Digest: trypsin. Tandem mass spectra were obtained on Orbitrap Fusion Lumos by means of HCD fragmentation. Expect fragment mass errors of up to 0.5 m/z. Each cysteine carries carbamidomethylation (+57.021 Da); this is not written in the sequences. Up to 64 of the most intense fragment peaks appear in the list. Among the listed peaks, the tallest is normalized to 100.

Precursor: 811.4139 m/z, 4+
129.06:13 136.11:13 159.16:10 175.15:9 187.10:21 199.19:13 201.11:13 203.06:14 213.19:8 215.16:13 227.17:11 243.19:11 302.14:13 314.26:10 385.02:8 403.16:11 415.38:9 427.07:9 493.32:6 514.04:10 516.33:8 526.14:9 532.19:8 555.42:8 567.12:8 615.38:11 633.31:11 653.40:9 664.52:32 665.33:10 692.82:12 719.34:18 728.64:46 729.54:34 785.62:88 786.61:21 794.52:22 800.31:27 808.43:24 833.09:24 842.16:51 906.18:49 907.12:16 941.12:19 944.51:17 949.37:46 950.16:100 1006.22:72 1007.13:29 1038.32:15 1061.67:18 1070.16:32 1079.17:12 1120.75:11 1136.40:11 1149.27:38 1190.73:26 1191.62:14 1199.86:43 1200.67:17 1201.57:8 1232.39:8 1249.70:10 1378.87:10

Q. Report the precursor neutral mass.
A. The expression (m/z − 1.00728) × 4 evaluates to 3241.626 Da.

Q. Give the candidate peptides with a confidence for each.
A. SDVTETLVTGTQLSQLIEGLDRGTEYNFR (99%)

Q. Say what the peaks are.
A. 785.62 -> y13++; 1006.22 -> y17++; 842.16 -> y14++; 906.18 -> y15++; 949.37 -> y16++; 1199.86 -> y21++; 1149.27 -> y20++; 664.52 -> y11++; 1070.16 -> y18++; 800.31 -> y21+++; 1190.73 -> y21-H2O++; 833.09 -> y14-H2O++ or y22+++; 203.06 -> b2; 136.11 -> Imm-Y; 302.14 -> b3; 633.31 -> b6; 1120.75 -> y19++; 403.16 -> b4; 615.38 -> b6-H2O; 415.38 -> y6++; 175.15 -> y1; 532.19 -> b5

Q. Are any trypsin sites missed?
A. The number of missed sites is 1: after R22.

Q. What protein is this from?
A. Neogenin (Neo1, P97798), residues 711 to 739.